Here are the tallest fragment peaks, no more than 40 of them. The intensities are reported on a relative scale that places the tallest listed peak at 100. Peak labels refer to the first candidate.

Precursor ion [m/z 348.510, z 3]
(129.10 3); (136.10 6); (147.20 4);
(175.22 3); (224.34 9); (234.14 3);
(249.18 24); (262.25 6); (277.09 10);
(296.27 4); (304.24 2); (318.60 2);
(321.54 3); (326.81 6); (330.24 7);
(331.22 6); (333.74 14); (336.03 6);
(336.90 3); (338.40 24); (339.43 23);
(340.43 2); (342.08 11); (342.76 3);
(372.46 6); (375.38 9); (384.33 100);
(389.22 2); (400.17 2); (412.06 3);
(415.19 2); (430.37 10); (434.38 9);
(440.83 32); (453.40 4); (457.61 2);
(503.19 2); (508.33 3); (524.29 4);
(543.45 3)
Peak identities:
m/z 175.22: y1
m/z 338.40: y2
m/z 453.40: y3
m/z 524.29: y4
m/z 326.81: y5++
m/z 384.33: y6++
m/z 440.83: y7++
m/z 277.09: b2
m/z 296.27: b5++
m/z 249.18: a2
Rank 1: YIDKADYR - 0.99
Mods: none
Chemical formula: C47H70N12O15
Share of listed intensity explained: 56%
Cleavages seen: 7 of 7
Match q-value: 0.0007
Stretches of unproven order: none

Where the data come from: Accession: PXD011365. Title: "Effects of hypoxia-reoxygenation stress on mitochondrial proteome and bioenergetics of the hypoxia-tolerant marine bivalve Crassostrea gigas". Species sampled: Magallana gigas. Conditions of this sample: material: gill mitochondria. The sample was digested using trypsin. Precursors were fragmented using CID. MS2 resolution: low (0.5 m/z tolerance).